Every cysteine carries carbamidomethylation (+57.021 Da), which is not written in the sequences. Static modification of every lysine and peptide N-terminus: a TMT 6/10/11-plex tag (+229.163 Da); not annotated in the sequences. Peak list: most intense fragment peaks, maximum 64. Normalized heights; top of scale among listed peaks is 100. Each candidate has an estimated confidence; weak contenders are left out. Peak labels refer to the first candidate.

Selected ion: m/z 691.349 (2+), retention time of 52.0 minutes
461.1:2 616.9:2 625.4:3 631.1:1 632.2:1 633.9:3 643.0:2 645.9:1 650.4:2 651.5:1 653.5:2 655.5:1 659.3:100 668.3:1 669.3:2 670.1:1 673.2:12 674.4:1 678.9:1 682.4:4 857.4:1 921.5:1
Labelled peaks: [(461.1, "y(4)"), (682.4, "p-H2O^2")]
Matches:
  M(ox)QSTVESAQR	45%
  another sequence or form	55%

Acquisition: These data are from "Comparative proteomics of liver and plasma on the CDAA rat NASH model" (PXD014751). The sample was obtained from Rattus norvegicus. Digestion of the proteins employed trypsin. Data were collected with CID fragmentation on Orbitrap Fusion Lumos. Expect fragment mass errors of up to 0.5 m/z.